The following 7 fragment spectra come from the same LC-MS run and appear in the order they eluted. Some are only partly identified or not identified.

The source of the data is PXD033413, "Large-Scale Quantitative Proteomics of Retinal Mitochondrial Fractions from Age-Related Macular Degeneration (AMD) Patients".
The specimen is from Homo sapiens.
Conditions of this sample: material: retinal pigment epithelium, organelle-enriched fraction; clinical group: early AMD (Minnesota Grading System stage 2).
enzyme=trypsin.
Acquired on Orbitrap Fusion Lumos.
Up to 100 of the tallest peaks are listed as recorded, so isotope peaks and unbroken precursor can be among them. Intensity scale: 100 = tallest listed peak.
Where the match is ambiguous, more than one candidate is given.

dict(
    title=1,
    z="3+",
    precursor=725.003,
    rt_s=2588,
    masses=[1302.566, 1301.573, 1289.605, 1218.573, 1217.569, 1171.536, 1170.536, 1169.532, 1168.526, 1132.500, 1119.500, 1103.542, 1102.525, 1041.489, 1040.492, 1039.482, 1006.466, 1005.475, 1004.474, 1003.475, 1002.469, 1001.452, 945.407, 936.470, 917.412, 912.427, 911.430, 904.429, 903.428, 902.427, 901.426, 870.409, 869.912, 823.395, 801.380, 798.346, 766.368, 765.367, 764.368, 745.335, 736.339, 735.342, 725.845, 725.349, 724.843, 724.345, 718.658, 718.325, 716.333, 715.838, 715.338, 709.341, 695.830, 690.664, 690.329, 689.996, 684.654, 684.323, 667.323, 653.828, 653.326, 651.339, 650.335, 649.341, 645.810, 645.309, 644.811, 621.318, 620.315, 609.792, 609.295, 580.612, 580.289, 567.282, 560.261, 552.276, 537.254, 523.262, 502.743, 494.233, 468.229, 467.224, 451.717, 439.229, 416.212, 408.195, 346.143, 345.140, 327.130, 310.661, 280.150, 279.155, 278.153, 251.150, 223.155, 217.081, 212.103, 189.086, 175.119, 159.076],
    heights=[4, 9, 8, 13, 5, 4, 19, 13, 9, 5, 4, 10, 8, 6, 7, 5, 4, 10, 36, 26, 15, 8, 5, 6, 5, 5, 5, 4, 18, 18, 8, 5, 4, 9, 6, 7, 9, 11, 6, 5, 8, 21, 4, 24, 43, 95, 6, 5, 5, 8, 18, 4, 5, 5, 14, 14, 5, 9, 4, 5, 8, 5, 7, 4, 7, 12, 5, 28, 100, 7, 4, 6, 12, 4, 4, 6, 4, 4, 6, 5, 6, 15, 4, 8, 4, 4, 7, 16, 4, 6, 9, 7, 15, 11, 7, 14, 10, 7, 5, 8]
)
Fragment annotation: 175.12 (y1 +R); 523.26 (y4 +GQY); 620.32 (y5 +P); 310.66 (y5 2+); 735.34 (y6 +D); 217.08 (b2 +SE); 467.22 (b4 +LH); 823.40 (b7 +IEN); 936.47 (b8 +L); 684.32 (b11 2+ +NM[+57.0215]E); 917.41 (y8-H2O); 189.09 (a2); 439.23 (a4); 494.23 (internal-HIEN); 468.23 (b4 iso1); 621.32 (y5 iso1); 736.34 (y6 iso1)
Possible identities:
#1 SELHIENLNM[+57.0215]EADPGQYR - 70%
#2 none of these - 30%

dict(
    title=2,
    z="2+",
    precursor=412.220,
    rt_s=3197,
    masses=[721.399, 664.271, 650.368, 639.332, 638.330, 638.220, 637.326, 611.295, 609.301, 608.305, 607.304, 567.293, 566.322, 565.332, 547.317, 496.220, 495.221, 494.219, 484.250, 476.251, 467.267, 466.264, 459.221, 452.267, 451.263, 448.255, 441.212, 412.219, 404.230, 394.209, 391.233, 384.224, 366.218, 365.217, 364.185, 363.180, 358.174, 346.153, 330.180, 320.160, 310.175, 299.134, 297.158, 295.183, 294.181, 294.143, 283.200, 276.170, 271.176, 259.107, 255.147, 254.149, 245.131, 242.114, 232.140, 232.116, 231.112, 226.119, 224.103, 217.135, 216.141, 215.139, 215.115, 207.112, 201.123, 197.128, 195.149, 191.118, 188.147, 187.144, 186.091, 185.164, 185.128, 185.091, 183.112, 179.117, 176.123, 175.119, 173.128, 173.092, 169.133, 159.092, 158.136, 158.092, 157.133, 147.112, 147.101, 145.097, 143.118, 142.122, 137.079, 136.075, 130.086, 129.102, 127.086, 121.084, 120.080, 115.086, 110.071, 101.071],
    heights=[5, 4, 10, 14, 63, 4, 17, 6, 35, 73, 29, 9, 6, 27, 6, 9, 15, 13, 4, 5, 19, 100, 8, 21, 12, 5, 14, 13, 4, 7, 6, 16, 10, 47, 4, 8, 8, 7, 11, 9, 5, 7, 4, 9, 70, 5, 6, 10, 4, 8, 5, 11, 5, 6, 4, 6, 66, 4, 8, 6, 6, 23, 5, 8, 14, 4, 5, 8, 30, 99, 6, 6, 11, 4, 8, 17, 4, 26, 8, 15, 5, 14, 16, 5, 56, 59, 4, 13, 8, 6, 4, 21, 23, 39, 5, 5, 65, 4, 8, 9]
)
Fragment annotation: 147.11 (y1 +K); 294.18 (y2 +F); 365.22 (y3 +A); 466.26 (y4 +T); 565.33 (y5 +V); 259.11 (b2 +[-18.0106]-EF); 358.17 (b3 +V); 459.22 (b4 +T); 129.10 (y1-H2O); 130.09 (y1-NH3); 276.17 (y2-H2O); 448.26 (y4-H2O); 547.32 (y5-H2O); 441.21 (b4-H2O); 231.11 (a2); 330.18 (a3); 412.22 (precursor 2+); 320.16 (internal-TAF); 120.08 (immonium F); 121.08 (immonium F iso1); 232.12 (a2 iso1); 295.18 (y2 iso1); 366.22 (y3 iso1); 467.27 (y4 iso1)
Possible identities:
#1 [-18.0106]-EFVTAFK - 75%
#2 none of these - 25%

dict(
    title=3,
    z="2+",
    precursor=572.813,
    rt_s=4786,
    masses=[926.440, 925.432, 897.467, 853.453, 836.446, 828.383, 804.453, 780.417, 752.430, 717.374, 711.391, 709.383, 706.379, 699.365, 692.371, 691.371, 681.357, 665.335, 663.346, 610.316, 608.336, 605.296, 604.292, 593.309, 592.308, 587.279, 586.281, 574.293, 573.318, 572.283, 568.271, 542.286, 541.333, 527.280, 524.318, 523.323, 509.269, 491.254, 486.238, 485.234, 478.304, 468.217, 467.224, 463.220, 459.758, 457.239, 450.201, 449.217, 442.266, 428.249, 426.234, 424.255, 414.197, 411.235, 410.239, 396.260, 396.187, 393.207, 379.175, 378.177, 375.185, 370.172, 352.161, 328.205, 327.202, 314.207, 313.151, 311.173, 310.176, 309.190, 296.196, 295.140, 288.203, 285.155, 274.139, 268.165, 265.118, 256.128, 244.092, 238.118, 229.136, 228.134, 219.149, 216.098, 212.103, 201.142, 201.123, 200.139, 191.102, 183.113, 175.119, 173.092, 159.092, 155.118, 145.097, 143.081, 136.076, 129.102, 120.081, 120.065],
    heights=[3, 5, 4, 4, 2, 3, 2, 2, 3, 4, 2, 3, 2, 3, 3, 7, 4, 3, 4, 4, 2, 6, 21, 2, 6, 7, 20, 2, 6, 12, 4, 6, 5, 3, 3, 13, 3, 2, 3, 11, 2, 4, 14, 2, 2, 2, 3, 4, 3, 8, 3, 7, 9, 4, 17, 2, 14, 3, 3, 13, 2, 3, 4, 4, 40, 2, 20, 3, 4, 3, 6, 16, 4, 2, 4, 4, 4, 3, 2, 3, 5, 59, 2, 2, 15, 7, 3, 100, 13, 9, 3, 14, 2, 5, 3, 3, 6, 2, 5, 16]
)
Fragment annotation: 120.07 (y1 +T); 191.10 (y2 +A); 604.29 (y6); 717.37 (y7 +L); 228.13 (b2 +NL); 327.20 (b3 +V); 428.25 (b4 +T); 541.33 (b5 +L); 752.43 (b7 +PN); 173.09 (y2-H2O); 274.14 (y3-H2O); 375.19 (y4-H2O); 586.28 (y6-H2O); 699.37 (y7-H2O); 309.19 (b3-H2O); 310.18 (b3-NH3); 410.24 (b4-H2O); 523.32 (b5-H2O); 836.45 (b8-NH3); 200.14 (a2); 183.11 (internal-VT-H2O); 201.12 (internal-VT); 212.10 (internal-PN); 216.10 (internal-NT); 295.14 (internal-PNT-H2O); 296.20 (internal-LVT-H2O); 313.15 (internal-PNT); 314.21 (internal-LVT); 414.20 (internal-PNTT); 426.23 (internal-TLPN); 485.23 (internal-PNTTA); 201.14 (a2 iso1); 229.14 (b2 iso1); 328.21 (b3 iso1); 486.24 (internal-PNTTA iso1); 605.30 (y6 iso1)
Possible identities:
#1 NLVTLPNTTAT - 99%
Theoretical neutral mass: 1143.6136 Da
Cleavages seen: 7 of 10
Species: Homo sapiens
Termini: one end was not made by the enzyme

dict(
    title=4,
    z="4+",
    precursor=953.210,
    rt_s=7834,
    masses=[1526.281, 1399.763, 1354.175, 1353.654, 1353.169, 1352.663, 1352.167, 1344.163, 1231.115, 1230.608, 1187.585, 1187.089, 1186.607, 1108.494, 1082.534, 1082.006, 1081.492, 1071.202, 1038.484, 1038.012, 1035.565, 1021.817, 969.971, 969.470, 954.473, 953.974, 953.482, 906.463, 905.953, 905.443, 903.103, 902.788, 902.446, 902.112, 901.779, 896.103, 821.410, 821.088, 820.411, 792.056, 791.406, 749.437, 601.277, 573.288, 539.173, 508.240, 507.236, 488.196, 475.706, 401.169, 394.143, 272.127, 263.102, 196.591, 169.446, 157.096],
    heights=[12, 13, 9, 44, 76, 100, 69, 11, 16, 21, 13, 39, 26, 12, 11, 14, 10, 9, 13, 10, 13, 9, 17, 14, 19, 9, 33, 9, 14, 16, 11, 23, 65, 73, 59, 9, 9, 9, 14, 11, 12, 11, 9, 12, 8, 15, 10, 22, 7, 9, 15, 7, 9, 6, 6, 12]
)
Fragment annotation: 749.44 (y7); 1035.57 (y10 +GTQ); 905.44 (y17 2+); 969.47 (y18 2+ +Q); 1038.01 (y19 2+ +H); 1186.61 (y22 2+ +PIS); 791.41 (y22 3+); 820.41 (y23 3+ +S); 1352.17 (y25 2+ +PF); 901.78 (y25 3+); 272.13 (b3 +SPS); 488.20 (b5 +TD); 601.28 (b6 +I); 157.10 (a2); 573.29 (a6); 263.10 (internal-FD); 394.14 (internal-FDM); 401.17 (internal-PSTD); 902.11 (y25 3+ iso1); 902.45 (y25 3+ iso2); 902.79 (y25 3+ iso3); 969.97 (y18 2+ iso1); 1352.66 (y25 2+ iso1); 1353.17 (y25 2+ iso2)
Possible identities:
#1 SPSTDIFDMIPFSPISHQSSMPTRN[+0.9840]GTQPPPVPSR - 85%
#2 none of these - 15%
Theoretical neutral mass: 3808.8189 Da
Cleavages seen: 11 of 34
Species: Homo sapiens

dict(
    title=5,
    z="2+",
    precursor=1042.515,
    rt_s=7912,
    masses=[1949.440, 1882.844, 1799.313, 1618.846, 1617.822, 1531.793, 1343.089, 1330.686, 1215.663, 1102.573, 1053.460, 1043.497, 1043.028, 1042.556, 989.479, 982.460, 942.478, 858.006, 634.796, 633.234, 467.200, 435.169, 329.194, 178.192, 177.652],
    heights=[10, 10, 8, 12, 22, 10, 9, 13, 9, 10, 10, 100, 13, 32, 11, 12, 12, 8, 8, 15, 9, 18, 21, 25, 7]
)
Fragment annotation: 329.19 (y3 +PGR); 1102.57 (y10); 1215.66 (y11 +L); 1330.69 (y12 +D); 1617.82 (y15 +SSL); 467.20 (b4); 982.46 (b9)
Possible identities:
#1 SNHQSSLDLLGMMEVLPGR - 90%
Theoretical neutral mass: 2083.0190 Da
Cleavages seen: 5 of 18
Species: Homo sapiens
Termini: one end was not made by the enzyme

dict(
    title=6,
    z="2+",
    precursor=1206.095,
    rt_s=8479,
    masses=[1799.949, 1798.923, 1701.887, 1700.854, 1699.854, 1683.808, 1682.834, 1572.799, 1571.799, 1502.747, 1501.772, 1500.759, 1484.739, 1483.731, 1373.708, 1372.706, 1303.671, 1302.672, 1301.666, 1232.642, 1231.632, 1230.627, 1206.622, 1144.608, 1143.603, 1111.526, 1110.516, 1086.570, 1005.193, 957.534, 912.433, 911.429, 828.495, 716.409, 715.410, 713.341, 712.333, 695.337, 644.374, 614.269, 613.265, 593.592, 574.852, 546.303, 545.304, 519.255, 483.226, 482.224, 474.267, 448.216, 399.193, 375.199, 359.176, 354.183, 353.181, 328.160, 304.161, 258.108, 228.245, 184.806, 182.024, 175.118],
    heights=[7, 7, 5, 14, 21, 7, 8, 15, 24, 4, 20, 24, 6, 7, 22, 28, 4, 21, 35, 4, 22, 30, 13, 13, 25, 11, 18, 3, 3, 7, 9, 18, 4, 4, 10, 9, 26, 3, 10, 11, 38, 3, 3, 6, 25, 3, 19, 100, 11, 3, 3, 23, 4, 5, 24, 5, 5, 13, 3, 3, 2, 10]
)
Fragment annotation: 175.12 (y1 +R); 304.16 (y2 +E); 375.20 (y3 +A); 474.27 (y4 +V); 545.30 (y5 +A); 644.37 (y6 +V); 715.41 (y7 +A); 828.50 (y8 +L); 957.53 (y9 +E); 1086.57 (y10 +E); 1143.60 (y11 +G); 1230.63 (y12 +S); 1301.67 (y13 +A); 1372.71 (y14 +A); 1500.76 (y15 +Q); 1571.80 (y16 +A); 1699.85 (y17 +Q); 1798.92 (y18 +V); 353.18 (b3 +[-18.0106]-ELQ); 482.22 (b4 +E); 613.27 (b5 +M); 712.33 (b6 +V); 911.43 (b8 +QA); 1110.52 (b10 +QA); 1483.73 (y15-NH3); 1682.83 (y17-NH3); 258.11 (internal-QE); 328.16 (internal-QAQ); 359.18 (internal-MVQ); 354.18 (b3 iso1); 483.23 (b4 iso1); 546.30 (y5 iso1); 614.27 (b5 iso1); 713.34 (b6 iso1); 716.41 (y7 iso1); 912.43 (b8 iso1); 1111.53 (b10 iso1); 1144.61 (y11 iso1); 1231.63 (y12 iso1); 1232.64 (y12 iso2); 1302.67 (y13 iso1); 1303.67 (y13 iso2); 1373.71 (y14 iso1); 1484.74 (y15-NH3 iso1); 1501.77 (y15 iso1); 1572.80 (y16 iso1); 1700.85 (y17 iso1)
Possible identities:
#1 [-18.0106]-ELQEMVQAQAASGEELAVAVAER - 75%
#2 none of these - 25%

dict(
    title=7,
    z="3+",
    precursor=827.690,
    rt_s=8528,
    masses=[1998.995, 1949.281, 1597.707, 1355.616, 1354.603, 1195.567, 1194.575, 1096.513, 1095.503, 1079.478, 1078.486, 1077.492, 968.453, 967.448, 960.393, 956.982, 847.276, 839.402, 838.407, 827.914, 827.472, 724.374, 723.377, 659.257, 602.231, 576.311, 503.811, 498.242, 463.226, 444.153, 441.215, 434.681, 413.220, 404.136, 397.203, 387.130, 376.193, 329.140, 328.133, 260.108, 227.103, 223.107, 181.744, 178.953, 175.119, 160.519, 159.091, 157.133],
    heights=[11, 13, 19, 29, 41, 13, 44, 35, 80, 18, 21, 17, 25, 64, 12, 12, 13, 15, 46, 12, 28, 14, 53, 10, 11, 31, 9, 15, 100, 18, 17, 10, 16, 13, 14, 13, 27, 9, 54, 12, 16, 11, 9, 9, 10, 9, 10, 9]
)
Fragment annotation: 175.12 (y1 +R); 376.19 (y4 +GGS); 463.23 (y5 +S); 576.31 (y6 +I); 723.38 (y7 +F); 838.41 (y8 +D); 967.45 (y9 +E); 1095.50 (y10 +Q); 1194.58 (y11 +V); 1354.60 (y12 +C[+57.0215]); 1597.71 (y14 +GW); 328.13 (b3 +C[+39.9949]LA); 441.22 (b4 +L); 498.24 (b5 +G); 1078.49 (y10-NH3); 413.22 (a4); 227.10 (internal-PE); 260.11 (internal-C[+57.0215]V); 387.13 (internal-PEC[+57.0215]); 404.14 (internal-C[+57.0215]GW); 444.15 (internal-GPEC[+57.0215]); 159.09 (immonium W); 724.37 (y7 iso1); 968.45 (y9 iso1); 1096.51 (y10 iso1); 1355.62 (y12 iso1)
Possible identities:
#1 C[+39.9949]LALGPEC[+57.0215]GWC[+57.0215]VQEDFISGGSR - 70%
#2 none of these - 30%